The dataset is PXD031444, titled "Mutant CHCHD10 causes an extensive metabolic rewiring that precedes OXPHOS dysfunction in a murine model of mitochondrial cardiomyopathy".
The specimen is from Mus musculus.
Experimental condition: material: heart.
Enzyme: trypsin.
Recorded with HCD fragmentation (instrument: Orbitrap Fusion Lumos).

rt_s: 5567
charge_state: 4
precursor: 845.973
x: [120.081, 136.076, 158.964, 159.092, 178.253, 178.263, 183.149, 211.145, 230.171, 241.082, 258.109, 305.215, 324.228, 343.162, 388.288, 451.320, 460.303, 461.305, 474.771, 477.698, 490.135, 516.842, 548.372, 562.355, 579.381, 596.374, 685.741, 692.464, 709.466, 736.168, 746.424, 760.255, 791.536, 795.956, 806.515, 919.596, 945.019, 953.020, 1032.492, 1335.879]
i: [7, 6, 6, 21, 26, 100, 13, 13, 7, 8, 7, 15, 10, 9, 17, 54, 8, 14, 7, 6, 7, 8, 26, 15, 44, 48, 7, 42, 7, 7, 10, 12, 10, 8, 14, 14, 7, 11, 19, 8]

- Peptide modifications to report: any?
  Yes. To be listed: a TMTpro tag on K2 and a TMTpro tag on K23.

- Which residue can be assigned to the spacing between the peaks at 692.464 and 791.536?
  Observed difference: 99.072. Matching residue: valine (V). Residue mass: 99.068.

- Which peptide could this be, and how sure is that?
  YK[TMTpro]PIILTDDQVDQALWEEQVLQK[TMTpro]
How sure: 98%

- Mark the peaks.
  y1 at 451.320 | b2 at 596.374 | y2 at 579.381 | y3 at 692.464 | W immonium at 159.092 | y2-NH3 at 562.355 | intact tag at 305.215 | b5 at 919.596 | b4 at 806.515 | internal-PI-CO at 183.149 | internal-PI at 211.145 | b14++ at 953.020 | y4 at 791.536 | b10++ at 746.424 | internal-PII at 324.228 | internal-DQV at 343.162 | b6++ at 516.842 | b5++ at 460.303 | b11++ at 795.956 | internal-EQ at 258.109 | Y immonium at 136.076

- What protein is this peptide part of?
  Mitochondrial import inner membrane translocase subunit Tim29 (Timm29, Q8BGX2), residues 223 to 245.

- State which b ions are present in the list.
  b2, b4, b5, b6, b10, b11 and b14.

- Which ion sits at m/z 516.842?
  mz=516.842; ion=b6++; description=the first 6 residues (YKPIIL), charge 2+

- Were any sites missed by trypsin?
  No missed cleavages.